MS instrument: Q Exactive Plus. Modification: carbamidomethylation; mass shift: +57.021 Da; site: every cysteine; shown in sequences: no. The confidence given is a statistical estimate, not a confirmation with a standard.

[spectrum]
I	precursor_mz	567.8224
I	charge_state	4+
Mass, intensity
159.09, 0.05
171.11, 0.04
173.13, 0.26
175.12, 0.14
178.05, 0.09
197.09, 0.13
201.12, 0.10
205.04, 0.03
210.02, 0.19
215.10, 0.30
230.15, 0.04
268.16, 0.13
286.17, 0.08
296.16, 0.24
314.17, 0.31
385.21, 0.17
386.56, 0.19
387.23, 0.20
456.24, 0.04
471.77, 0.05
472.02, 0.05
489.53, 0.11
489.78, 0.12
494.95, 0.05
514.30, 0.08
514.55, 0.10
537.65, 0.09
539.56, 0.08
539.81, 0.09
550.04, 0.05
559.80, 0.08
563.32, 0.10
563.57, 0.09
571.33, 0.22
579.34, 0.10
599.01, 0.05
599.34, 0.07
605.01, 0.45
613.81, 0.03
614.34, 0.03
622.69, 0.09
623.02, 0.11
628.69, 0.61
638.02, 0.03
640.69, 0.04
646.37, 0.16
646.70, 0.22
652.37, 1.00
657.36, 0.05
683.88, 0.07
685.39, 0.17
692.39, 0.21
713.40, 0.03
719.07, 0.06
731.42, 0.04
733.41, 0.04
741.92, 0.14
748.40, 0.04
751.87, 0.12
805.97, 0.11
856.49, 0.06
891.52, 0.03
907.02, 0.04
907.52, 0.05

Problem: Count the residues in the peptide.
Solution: The peptide has 20 residues.

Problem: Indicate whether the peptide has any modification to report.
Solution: Yes. To report: acetylation on the N-terminus.

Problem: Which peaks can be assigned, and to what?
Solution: y_1 +R at 175.12, y_6++ at 387.23, y_9++ +IRD at 579.34, y_9+++ at 386.56, y_11++ +PE at 692.39, y_12++ +V at 741.92, y_12+++ at 494.95, y_13++ +K at 805.97, y_13+++ at 537.65, y_14++ +T at 856.49, y_14+++ at 571.33, y_15++ +T at 907.02, y_15+++ at 605.01, y_16+++ +A at 628.69, y_17+++ +A at 652.37, y_17++++ at 489.53, y_18+++ +V at 685.39, y_18++++ at 514.30, y_19+++ +T at 719.07, y_19++++ at 539.56, b_2 +(ac)-AT at 215.10, b_3 +V at 314.17, b_4 +A at 385.21, b_5 +A at 456.24, y_11-NH3++ at 683.88, y_12-NH3++ at 733.41, b_2-H2O at 197.09, b_3-H2O at 296.16, a_3 at 286.17, precursor-H2O++++ at 563.32, precursor-NH3++++ at 563.57, VA internal at 171.11, TV-CO internal at 173.13, TV internal at 201.12, TK internal at 230.15, y_17++++ isotope at 489.78, y_18++++ isotope at 514.55, y_19++++ isotope at 539.81, y_15++ isotope at 907.52

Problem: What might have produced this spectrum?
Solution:
1. (ac)-ATVAATTKVPEIRDVTRIER, probability 0.99